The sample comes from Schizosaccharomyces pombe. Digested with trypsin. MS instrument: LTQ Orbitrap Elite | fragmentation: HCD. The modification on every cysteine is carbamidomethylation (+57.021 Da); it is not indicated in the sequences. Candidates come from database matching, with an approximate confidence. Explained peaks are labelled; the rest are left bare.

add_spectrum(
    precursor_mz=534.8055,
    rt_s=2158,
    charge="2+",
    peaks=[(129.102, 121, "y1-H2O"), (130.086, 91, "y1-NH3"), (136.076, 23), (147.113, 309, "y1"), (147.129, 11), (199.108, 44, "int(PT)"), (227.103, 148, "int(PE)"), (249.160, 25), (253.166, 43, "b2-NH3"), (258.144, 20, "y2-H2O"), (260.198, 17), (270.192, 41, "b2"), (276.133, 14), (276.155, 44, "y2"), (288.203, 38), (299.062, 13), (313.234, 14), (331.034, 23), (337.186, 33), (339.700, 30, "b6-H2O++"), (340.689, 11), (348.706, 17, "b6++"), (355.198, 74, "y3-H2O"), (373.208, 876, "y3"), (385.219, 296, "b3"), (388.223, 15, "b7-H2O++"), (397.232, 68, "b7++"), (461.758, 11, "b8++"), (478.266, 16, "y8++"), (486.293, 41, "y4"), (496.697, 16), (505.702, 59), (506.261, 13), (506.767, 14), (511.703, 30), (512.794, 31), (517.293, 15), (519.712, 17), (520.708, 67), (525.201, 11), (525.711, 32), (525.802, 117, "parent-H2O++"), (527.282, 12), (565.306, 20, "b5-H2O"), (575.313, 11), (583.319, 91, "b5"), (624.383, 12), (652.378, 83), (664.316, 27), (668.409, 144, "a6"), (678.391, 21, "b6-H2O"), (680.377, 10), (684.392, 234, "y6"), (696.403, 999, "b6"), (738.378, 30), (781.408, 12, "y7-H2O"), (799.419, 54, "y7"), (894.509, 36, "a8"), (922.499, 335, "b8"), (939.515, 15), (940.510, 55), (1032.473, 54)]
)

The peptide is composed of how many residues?
The peptide has 9 residues.

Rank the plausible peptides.
LRDPTLPEK
Assignment confidence: 99%

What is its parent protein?
Elongator complex protein 1 (elp1, O59704), residues 189 to 197.

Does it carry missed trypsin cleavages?
Missed cleavage count: 1; located after R2.